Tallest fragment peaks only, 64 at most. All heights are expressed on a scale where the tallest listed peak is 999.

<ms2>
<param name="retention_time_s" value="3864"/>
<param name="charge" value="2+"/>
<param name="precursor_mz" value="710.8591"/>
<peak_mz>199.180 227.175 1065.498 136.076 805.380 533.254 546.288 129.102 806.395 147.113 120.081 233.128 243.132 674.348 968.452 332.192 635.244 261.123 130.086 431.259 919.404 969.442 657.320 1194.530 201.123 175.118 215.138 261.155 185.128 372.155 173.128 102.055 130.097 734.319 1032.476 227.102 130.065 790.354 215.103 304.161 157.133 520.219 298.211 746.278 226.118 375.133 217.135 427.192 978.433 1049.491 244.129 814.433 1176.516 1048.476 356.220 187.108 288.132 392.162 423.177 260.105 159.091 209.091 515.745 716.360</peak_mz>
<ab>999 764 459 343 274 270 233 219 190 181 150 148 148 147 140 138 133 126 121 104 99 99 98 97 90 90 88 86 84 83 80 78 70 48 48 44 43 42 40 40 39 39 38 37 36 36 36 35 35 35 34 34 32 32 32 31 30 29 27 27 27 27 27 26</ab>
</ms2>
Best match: ILEPYMQDVANK
Probability correct: 99%
Formula: C63H101N15O20S
Intensity explained: 78%
Bonds covered: 10 of 11
Protein match: Vacuolar-sorting protein BRO1 (BRO1, P48582)
Location: 347-358
Protein's organism: Saccharomyces cerevisiae
Measured neutral mass: 1419.704 Da
Interpreted peaks: imm E at 102.055, y1-H2O at 129.102, y1-NH3 at 130.086, imm Y at 136.076, y1 at 147.113, DV-CO internal at 187.108, a2 at 199.180, EP-H2O internal at 209.091, DV internal at 215.103, LE-CO internal at 215.138, EP internal at 227.102, b2 at 227.175, PY-CO internal at 233.128, LE internal at 243.132, y2-NH3 at 244.129, MQ internal at 260.105, PY internal at 261.123, y2 at 261.155, y3 at 332.192, b3 at 356.220, MQD internal at 375.133, PYM internal at 392.162, y4 at 431.259, PYMQ internal at 520.219, y9²⁺ at 533.254, y5 at 546.288, PYMQD internal at 635.244, y6-NH3 at 657.320, y6 at 674.348, PYMQDV internal at 734.319, y7 at 805.380, y8 at 968.452, y9-NH3 at 1048.476, y9 at 1065.498, y10-H2O at 1176.516, y10 at 1194.530

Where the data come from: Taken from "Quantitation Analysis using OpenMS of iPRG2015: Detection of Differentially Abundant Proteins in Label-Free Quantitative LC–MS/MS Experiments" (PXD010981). The sample was sourced from Saccharomyces cerevisiae. Recorded for this sample: strain: S288c (ATCC 204508); material: tryptic digest of whole cells with spiked-in protein digests; spike-in mixture: sample 1. The peptides result from digestion with trypsin. Fragment spectra were generated by HCD and measured on Q Exactive.